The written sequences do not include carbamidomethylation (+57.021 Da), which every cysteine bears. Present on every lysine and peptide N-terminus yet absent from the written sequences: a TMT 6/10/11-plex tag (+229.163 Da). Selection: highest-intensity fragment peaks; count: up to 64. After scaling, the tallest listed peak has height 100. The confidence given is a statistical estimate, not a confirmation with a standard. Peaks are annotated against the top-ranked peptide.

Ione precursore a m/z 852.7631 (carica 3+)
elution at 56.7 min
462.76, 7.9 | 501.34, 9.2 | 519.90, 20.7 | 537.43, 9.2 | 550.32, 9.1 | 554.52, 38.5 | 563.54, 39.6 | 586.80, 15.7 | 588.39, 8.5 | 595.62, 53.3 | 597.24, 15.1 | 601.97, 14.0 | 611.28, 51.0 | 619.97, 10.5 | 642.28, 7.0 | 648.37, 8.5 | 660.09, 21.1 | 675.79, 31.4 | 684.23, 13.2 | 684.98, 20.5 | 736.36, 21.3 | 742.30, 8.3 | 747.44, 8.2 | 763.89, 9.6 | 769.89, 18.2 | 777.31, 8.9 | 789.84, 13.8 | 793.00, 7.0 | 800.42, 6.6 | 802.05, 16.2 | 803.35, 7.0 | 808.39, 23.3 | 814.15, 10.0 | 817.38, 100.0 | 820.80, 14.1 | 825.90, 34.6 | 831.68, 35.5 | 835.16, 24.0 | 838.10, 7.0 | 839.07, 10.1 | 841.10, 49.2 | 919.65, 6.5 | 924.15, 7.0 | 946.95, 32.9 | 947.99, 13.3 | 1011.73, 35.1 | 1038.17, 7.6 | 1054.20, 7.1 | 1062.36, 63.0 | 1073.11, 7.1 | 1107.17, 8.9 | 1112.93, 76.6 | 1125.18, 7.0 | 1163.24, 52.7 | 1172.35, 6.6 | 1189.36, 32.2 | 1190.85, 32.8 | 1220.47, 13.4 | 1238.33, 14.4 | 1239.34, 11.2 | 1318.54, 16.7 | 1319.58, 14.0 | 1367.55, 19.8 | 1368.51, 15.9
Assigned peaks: y9 at 1189.36 | y9(2+) at 595.62 | y10 at 1318.54 | y10(2+) at 660.09 | y13(2+) at 817.38 | b3 at 501.34 | b4 at 648.37 | b5 at 777.31 | b6 at 924.15 | b6(2+) at 462.76 | b7 at 1038.17 | b8 at 1125.18 | b9 at 1238.33 | b9(2+) at 619.97 | b10 at 1367.55 | b10(2+) at 684.23 | b13(2+) at 946.95 | b14(2+) at 1011.73 | b15(2+) at 1062.36 | b16(2+) at 1112.93 | b17(2+) at 1163.24 | b9-18 or b18(2+) at 1220.47 | b9 M+1 at 1239.34 | y10 M+1 at 1319.58 | b10 M+1 at 1368.51
Best match: DGVM(+15.99)EM(+15.99)NSIEPAKETTTNV [very likely, 90%]
Bonds covered: 13 of 18
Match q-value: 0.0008
From protein: Solute carrier family 2, facilitated glucose transporter member 3 (SLC2A3, P11169)
Order taken from the database: D1-V3, P11-K13, N18-V19

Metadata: Origin (species): Homo sapiens. Conditions of this sample: run type: fraction series; material: hiPSC-derived pancreatic endocrine cells and adult pancreatic islets (mixed in TMT pool); extract: basic pH reversed-phase peptide fraction. Cleaved with trypsin. The fragmentation method was CID, and the measurements were made on Orbitrap Fusion. Fragments were measured at unit resolution, so match them within 0.5 m/z.